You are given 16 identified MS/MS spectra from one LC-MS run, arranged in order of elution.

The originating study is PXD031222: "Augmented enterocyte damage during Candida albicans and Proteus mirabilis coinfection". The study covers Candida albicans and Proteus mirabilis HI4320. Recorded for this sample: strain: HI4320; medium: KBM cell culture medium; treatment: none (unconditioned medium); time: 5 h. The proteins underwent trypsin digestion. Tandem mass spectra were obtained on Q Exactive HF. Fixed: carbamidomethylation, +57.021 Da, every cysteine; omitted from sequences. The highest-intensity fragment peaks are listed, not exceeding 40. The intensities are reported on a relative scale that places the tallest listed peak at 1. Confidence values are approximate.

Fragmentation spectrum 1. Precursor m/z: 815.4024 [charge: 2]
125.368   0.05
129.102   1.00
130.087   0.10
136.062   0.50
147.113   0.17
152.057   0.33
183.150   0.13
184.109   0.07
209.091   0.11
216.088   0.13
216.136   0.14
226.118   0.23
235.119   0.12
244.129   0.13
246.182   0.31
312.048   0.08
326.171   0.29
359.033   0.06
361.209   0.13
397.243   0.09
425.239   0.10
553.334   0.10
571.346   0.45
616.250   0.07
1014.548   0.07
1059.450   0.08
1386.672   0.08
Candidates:
- DKGEADDEAKPIDVK (prob. 0.90)
Chemical formula: C68H112N18O28 | From protein: NADH-quinone oxidoreductase subunit I (nuoI, B4EZC3) | Position in protein: 162-176
Interpreted peaks: 129.102: y(1)-H2O, 130.087: y(1)-NH3, 147.113: y(1), 216.136: a(2), 226.118: b(2)-H2O, 244.129: b(2), 246.182: y(2), 326.171: internal PID, 361.209: y(3), 425.239: internal PIDV, 553.334: y(5)-H2O, 571.346: y(5), 616.250: b(6), 1014.548: y(9), 1059.450: b(10), 1386.672: y(13)

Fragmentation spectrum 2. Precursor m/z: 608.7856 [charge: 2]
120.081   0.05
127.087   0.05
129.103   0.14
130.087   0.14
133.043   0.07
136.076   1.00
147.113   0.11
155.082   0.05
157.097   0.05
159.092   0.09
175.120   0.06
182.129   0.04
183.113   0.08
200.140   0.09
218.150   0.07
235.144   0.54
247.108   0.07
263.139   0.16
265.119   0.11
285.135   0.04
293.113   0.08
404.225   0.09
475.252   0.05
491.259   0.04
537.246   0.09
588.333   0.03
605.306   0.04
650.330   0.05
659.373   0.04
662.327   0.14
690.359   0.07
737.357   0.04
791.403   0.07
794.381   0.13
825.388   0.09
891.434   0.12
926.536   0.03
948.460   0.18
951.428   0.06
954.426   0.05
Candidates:
- VYEYGGGSWAK (prob. 0.99)
Chemical formula: C57H77N13O17 | From protein: Anaerobic dimethyl sulfoxide reductase chain B (dmsB, B4EZ03) | Position in protein: 38-48
Interpreted peaks: 129.103: y(1)-H2O, 130.087: y(1)-NH3, 136.076: imm Y, 147.113: y(1), 159.092: imm W, 200.140: y(2)-H2O, 218.150: y(2), 235.144: a(2), 263.139: b(2), 265.119: internal YE-CO, 293.113: internal YE, 404.225: y(3), 491.259: y(4), 605.306: y(6), 662.327: y(7), 825.388: y(8), 954.426: y(9)
Likely co-fragmented peptide: VGIGPGSICTTR/2 at m/z 609.32, with 157.097: b(2), 175.120: y(1), 537.246: y(4), 650.330: y(5), 737.357: y(6), 794.381: y(7), 891.434: y(8), 948.460: y(9)

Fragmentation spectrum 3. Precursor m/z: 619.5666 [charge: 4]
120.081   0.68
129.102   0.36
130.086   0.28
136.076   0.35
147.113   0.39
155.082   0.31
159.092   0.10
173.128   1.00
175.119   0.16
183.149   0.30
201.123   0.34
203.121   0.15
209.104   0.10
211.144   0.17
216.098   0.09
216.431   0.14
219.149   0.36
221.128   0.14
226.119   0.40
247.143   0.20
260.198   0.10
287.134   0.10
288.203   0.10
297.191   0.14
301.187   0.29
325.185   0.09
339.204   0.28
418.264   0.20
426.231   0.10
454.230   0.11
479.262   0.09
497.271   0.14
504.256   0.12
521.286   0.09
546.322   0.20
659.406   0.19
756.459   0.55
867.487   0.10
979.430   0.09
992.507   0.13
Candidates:
- SLSPGHTFCAHAPGAVEPLQSAIK (prob. 0.90)
Chemical formula: C109H171N31O33S | From protein: NADH-quinone oxidoreductase subunit F (nuoF, B4EZC6) | Position in protein: 398-421
Interpreted peaks: 120.081: imm F, 129.102: y(1)-H2O, 130.086: y(1)-NH3, 147.113: y(1), 155.082: internal PG, 173.128: a(2), 183.149: internal PL-CO, 201.123: b(2), 209.104: internal AH, 211.144: internal PL, 216.098: internal QS, 226.119: internal APG, 260.198: y(2), 287.134: internal QSA, 325.185: internal PGAV, 339.204: internal PLQ, 418.264: y(4), 426.231: internal PLQS, 454.230: internal PGAVE, 497.271: internal PLQSA, 546.322: y(5), 659.406: y(6), 756.459: y(7), 867.487: y(8)-H2O

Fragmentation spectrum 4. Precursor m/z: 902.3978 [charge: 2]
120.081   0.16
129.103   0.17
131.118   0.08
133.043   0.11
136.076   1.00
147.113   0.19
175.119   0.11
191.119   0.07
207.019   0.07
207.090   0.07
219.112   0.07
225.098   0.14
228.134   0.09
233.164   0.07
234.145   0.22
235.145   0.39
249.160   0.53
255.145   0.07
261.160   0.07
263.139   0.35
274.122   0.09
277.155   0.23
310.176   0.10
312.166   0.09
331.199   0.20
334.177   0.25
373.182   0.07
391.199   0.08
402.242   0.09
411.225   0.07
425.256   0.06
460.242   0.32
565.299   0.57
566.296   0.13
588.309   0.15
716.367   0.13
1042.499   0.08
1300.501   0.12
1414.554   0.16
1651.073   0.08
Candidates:
- YILCNADEMEPGTYK (prob. 0.90)
Chemical formula: C78H118N18O27S2 | From protein: NADH-quinone oxidoreductase subunit F (nuoF, B4EZC6) | Position in protein: 92-106
Interpreted peaks: 129.103: y(1)-H2O, 133.043: imm C(cam), 136.076: imm Y, 147.113: y(1), 249.160: a(2), 274.122: internal LC, 277.155: b(2), 310.176: y(2), 411.225: y(3), 565.299: y(5), 1414.554: y(12)

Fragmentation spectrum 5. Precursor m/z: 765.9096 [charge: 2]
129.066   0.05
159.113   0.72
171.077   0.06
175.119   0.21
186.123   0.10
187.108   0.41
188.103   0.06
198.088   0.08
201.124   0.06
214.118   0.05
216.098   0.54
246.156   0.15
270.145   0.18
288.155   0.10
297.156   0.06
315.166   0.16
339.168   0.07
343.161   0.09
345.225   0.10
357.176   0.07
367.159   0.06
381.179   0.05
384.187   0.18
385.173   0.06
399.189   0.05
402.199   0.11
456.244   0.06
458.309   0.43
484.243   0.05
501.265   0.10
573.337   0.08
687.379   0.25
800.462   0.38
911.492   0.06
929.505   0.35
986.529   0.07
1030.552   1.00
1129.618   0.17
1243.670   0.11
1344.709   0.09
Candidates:
- SVTNVTELNDLVAR (prob. 0.99)
Chemical formula: C64H111N19O24 | From protein: Aldehyde-alcohol dehydrogenase (adhE, B4EXR9) | Position in protein: 2-15
Interpreted peaks: 159.113: a(2), 175.119: y(1), 186.123: internal NV-CO, 187.108: b(2), 188.103: internal TN-CO, 198.088: internal TN-H2O, 201.124: internal VT, 214.118: internal NV, 216.098: internal TN, 246.156: y(2), 270.145: b(3)-H2O, 288.155: b(3), 297.156: internal VTN-H2O, 315.166: internal VTN, 339.168: internal ELN-H2O, 343.161: internal LND, 345.225: y(3), 357.176: internal ELN, 384.187: b(4)-H2O, 385.173: b(4)-NH3, 402.199: b(4), 456.244: internal LNDL, 458.309: y(4), 484.243: b(5)-NH3, 501.265: b(5), 573.337: y(5), 687.379: y(6), 800.462: y(7), 911.492: y(8)-H2O, 929.505: y(8), 1030.552: y(9), 1129.618: y(10), 1243.670: y(11), 1344.709: y(12)

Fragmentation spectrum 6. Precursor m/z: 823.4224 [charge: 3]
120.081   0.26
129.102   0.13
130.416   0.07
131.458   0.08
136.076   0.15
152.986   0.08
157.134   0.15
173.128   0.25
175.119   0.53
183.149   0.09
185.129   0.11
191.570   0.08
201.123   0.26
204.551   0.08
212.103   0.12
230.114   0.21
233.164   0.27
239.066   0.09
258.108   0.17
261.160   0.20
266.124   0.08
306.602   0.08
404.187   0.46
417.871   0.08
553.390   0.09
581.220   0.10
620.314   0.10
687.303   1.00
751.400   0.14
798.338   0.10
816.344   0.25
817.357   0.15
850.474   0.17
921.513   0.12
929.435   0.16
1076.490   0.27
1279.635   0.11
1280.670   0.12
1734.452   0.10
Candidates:
- TVIAHTQVATQEIFLEPADNDR (prob. 0.90)
Chemical formula: C107H170N30O37 | From protein: PhoH-like protein (PMI0446, B4EV27) | Position in protein: 2-23
Interpreted peaks: 120.081: imm F, 157.134: internal IA-CO, 173.128: a(2), 175.119: y(1), 185.129: internal IA, 201.123: b(2), 212.103: internal TQ-H2O, 230.114: internal TQ, 233.164: internal IF-CO, 258.108: internal QE, 261.160: internal IF, 404.187: y(3), 687.303: y(6), 751.400: b(7), 798.338: y(7)-H2O, 816.344: y(7), 850.474: b(8), 921.513: b(9), 929.435: y(8), 1076.490: y(9)

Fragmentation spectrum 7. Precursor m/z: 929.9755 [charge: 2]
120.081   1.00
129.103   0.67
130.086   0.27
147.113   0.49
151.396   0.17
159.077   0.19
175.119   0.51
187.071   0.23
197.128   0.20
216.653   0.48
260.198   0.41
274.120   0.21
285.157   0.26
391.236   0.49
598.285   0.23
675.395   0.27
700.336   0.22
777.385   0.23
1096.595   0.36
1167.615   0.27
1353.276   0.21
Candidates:
- FSGTGELAGHNLGNLMLK (prob. 0.90)
Chemical formula: C81H131N23O25S | From protein: Putative gluconeogenesis factor (PMI0609, B4ESU9) | Position in protein: 85-102
Interpreted peaks: 120.081: imm F, 129.103: y(1)-H2O, 130.086: y(1)-NH3, 147.113: y(1), 159.077: internal GT, 187.071: internal GE, 260.198: y(2), 274.120: b(3)-H2O, 285.157: internal NLG, 391.236: y(3), 675.395: y(6), 1096.595: y(10), 1167.615: y(11)

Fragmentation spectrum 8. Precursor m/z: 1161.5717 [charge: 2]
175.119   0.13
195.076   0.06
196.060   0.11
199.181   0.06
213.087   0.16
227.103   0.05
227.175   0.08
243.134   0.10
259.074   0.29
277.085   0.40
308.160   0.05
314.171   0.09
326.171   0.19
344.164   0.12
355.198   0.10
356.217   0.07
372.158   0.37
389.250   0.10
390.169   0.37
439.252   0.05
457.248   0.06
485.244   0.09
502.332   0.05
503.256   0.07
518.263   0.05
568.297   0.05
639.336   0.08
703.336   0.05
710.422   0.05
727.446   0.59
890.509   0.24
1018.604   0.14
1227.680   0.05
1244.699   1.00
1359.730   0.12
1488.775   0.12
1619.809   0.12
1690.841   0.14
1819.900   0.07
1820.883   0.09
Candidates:
- EM[+15.9949]LLEAMEDPEKYPQLTIR (prob. 0.99)
Chemical formula: C101H164N24O34S2 | From protein: Formate acetyltransferase (pflB, B4EV98) | Position in protein: 714-732
Interpreted peaks: 175.119: y(1), 199.181: internal LL-CO, 213.087: b(2)-CH4SO, 227.103: internal PE, 227.175: internal LL, 243.134: internal LE, 259.074: b(2)-H2O, 277.085: b(2), 314.171: internal LEA, 326.171: b(3)-CH4SO, 355.198: internal PEK, 356.217: internal LLE, 372.158: b(3)-H2O, 389.250: y(3), 390.169: b(3), 439.252: b(4)-CH4SO, 485.244: b(4)-H2O, 502.332: y(4), 503.256: b(4), 518.263: internal PEKY, 568.297: b(5)-CH4SO, 639.336: b(6)-CH4SO, 703.336: b(6), 710.422: y(6)-NH3, 727.446: y(6), 890.509: y(7), 1018.604: y(8), 1227.680: y(10)-NH3, 1244.699: y(10), 1359.730: y(11), 1488.775: y(12), 1619.809: y(13), 1690.841: y(14), 1819.900: y(15)

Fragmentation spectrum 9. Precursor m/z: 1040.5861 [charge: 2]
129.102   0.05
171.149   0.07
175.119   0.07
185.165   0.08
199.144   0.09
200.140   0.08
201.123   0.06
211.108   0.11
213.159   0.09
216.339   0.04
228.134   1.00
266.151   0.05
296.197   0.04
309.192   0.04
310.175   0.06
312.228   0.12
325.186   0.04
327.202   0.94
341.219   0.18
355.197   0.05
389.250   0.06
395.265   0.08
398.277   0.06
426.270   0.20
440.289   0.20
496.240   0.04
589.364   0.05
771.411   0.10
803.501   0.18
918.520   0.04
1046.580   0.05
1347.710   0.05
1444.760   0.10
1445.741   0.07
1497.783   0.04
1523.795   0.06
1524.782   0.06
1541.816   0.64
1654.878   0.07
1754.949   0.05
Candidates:
- VQVVLPPATEQDTISITIR (prob. 0.99)
Chemical formula: C92H158N24O30 | From protein: Type IV secretion system protein (pilX11, B1VJ56) | Position in protein: 89-107
Interpreted peaks: 171.149: internal VV-CO, 175.119: y(1), 185.165: internal VL-CO, 199.144: internal VV, 200.140: a(2), 201.123: internal IS, 211.108: b(2)-NH3, 213.159: internal VL, 228.134: b(2), 266.151: internal PPA, 309.192: b(3)-H2O, 310.175: b(3)-NH3, 312.228: internal VVL, 327.202: b(3), 389.250: y(3), 398.277: a(4), 426.270: b(4), 440.289: internal QVVL, 496.240: internal PPATE, 589.364: y(5), 771.411: y(14) 2+, 803.501: y(7), 918.520: y(8), 1046.580: y(9), 1347.710: y(12), 1444.760: y(13), 1523.795: y(14)-H2O, 1524.782: y(14)-NH3, 1541.816: y(14)

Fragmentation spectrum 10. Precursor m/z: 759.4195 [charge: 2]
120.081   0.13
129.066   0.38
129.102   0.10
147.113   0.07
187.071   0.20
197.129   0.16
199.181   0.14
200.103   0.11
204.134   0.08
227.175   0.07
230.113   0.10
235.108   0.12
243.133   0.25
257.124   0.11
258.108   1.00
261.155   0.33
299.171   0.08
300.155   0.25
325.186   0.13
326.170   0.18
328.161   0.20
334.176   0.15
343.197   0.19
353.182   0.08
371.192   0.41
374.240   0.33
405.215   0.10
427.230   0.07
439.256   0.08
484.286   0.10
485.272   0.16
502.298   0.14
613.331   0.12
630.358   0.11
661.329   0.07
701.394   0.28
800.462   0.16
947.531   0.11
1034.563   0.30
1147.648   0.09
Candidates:
- AGELISFVAQQIGGK (prob. 0.99)
Chemical formula: C68H112N18O21 | From protein: Alanine--tRNA ligase (alaS, B4EUV7) | Position in protein: 828-842
Interpreted peaks: 120.081: imm F, 129.066: b(2), 129.102: y(1)-H2O, 147.113: y(1), 187.071: internal GE, 199.181: internal LI-CO, 200.103: internal AQ, 204.134: y(2), 227.175: internal LI, 230.113: a(3), 235.108: internal SF, 243.133: internal EL, 257.124: internal QQ, 258.108: b(3), 261.155: y(3), 299.171: internal VAQ, 300.155: internal GEL, 328.161: internal AQQ, 334.176: internal SFV, 343.197: a(4), 353.182: b(4)-H2O, 371.192: b(4), 374.240: y(4), 405.215: internal SFVA, 427.230: internal VAQQ, 485.272: y(5)-NH3, 502.298: y(5), 613.331: y(6)-NH3, 630.358: y(6), 701.394: y(7), 800.462: y(8), 947.531: y(9), 1034.563: y(10), 1147.648: y(11)

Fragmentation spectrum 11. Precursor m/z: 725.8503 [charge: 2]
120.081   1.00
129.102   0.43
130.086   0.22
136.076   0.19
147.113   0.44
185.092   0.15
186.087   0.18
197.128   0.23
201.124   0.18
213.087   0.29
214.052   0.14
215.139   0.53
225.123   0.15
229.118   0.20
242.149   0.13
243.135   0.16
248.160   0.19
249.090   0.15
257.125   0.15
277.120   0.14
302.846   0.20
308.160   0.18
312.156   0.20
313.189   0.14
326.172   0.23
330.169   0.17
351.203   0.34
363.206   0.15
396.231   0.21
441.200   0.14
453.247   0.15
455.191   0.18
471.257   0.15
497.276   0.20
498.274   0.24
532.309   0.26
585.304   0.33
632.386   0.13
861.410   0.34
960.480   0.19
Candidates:
- ELTM[+15.9949]VFESFGFK (prob. 0.99)
Chemical formula: C68H99N13O20S | From protein: RNase adapter protein RapZ (rapZ, Q9ZA87) | Position in protein: 160-171
Interpreted peaks: 120.081: imm F, 129.102: y(1)-H2O, 130.086: y(1)-NH3, 147.113: y(1), 215.139: a(2), 225.123: b(2)-H2O, 243.135: b(2), 249.090: internal TM[+15.9949], 277.120: internal FE, 326.172: b(3)-H2O, 351.203: y(3), 498.274: y(4), 585.304: y(5), 861.410: y(7), 960.480: y(8)

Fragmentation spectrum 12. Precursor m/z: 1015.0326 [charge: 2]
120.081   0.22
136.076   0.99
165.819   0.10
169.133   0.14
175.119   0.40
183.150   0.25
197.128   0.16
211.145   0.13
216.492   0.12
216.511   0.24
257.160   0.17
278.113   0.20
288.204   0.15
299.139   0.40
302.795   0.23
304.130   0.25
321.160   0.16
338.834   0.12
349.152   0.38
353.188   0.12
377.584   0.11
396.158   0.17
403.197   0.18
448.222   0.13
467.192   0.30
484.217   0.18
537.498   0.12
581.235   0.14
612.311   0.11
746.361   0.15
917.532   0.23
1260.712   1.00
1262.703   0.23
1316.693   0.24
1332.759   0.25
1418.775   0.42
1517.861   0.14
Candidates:
- YYGGAVSAPVFGTIMGAVLR (prob. 0.90)
Chemical formula: C94H145N23O25S | From protein: Peptidoglycan D,D-transpeptidase FtsI (ftsI, B4F117) | Position in protein: 550-569
Interpreted peaks: 120.081: imm F, 136.076: imm Y, 169.133: internal PV-CO, 175.119: y(1), 197.128: internal PV, 278.113: internal YGG, 288.204: y(2), 299.139: a(2), 349.152: internal YGGA, 917.532: y(9), 1260.712: y(12), 1418.775: y(14), 1517.861: y(15)

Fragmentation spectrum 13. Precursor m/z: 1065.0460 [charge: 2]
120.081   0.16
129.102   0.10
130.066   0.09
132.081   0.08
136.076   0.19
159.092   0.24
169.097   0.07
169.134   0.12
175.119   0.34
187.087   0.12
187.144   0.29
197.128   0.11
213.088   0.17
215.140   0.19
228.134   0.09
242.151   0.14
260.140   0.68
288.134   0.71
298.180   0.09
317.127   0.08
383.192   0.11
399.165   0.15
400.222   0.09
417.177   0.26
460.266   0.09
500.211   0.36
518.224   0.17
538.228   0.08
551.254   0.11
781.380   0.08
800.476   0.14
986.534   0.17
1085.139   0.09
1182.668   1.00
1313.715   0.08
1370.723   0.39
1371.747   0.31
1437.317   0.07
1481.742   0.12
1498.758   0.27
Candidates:
- TWETIQGMPVGELLNWVR (prob. 0.99)
Chemical formula: C97H149N25O27S | From protein: Ribosomal RNA small subunit methyltransferase I (rsmI, B4EXP3) | Position in protein: 201-218
Interpreted peaks: 159.092: imm W, 169.134: internal PV-CO, 175.119: y(1), 187.144: internal TI-CO, 197.128: internal PV, 215.140: internal TI, 228.134: internal LN, 242.151: internal IQ, 260.140: a(2), 288.134: b(2), 317.127: internal QGM, 383.192: internal PVGE, 399.165: b(3)-H2O, 400.222: internal TIQG, 417.177: b(3), 460.266: y(3), 500.211: b(4)-H2O, 518.224: b(4), 800.476: y(6), 986.534: y(8), 1182.668: y(10), 1370.723: y(12), 1481.742: y(13)-NH3

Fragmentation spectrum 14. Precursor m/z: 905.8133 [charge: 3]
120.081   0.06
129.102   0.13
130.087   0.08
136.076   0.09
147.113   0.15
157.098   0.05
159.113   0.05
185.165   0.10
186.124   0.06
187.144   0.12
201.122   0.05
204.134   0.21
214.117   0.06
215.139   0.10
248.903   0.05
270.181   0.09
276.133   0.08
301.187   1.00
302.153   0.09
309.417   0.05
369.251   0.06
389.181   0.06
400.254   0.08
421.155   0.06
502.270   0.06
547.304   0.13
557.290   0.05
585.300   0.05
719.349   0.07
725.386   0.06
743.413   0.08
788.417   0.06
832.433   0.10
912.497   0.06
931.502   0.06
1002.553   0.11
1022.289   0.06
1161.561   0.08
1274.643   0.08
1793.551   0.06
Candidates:
- IGMVTGLAWTEVGGDLLTIETASVPGK (prob. 0.90)
Chemical formula: C121H199N29O39S | From protein: Lon protease (lon, B4EU55) | Position in protein: 595-621
Interpreted peaks: 129.102: y(1)-H2O, 130.087: y(1)-NH3, 147.113: y(1), 157.098: internal VG, 186.124: y(2)-H2O, 187.144: internal LT-CO, 201.122: internal VT, 204.134: y(2), 214.117: internal VGG, 215.139: internal LT, 301.187: y(3), 302.153: b(3), 400.254: y(4), 502.270: b(5), 743.413: b(8), 788.417: y(8), 1002.553: y(10)

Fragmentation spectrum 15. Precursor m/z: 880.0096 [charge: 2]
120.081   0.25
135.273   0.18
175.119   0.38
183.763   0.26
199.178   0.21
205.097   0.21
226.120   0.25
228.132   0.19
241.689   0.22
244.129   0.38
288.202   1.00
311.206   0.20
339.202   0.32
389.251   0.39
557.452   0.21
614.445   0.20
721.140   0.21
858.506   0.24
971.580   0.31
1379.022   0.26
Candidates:
- FGLAATQVLQLIDTLR (prob. 0.90)
Chemical formula: C80H135N21O23 | From protein: Biosynthetic arginine decarboxylase (speA, B4F1A4) | Position in protein: 219-234
Interpreted peaks: 120.081: imm F, 175.119: y(1), 205.097: b(2), 226.120: internal AAT-H2O, 228.132: internal QV, 244.129: internal AAT, 288.202: y(2), 389.251: y(3), 858.506: y(7), 971.580: y(8)

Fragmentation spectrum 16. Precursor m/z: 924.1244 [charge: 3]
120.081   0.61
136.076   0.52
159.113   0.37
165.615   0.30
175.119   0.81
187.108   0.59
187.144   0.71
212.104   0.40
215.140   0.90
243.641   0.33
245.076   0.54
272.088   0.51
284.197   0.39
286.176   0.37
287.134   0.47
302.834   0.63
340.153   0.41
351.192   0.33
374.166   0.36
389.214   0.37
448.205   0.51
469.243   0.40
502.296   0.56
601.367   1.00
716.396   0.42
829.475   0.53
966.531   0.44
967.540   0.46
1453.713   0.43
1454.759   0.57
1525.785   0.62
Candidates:
- VSSDEESGQTIIAGMGELHLDVLVDR (prob. 0.90)
Chemical formula: C116H192N32O44S | From protein: Elongation factor G (fusA, B4EYV7) | Position in protein: 447-472
Interpreted peaks: 159.113: a(2), 175.119: y(1), 187.108: b(2), 287.134: internal GQT, 374.166: internal SGQT, 389.214: y(3), 502.296: y(4), 601.367: y(5), 716.396: y(6), 829.475: y(7), 966.531: y(8), 967.540: y(8) M+1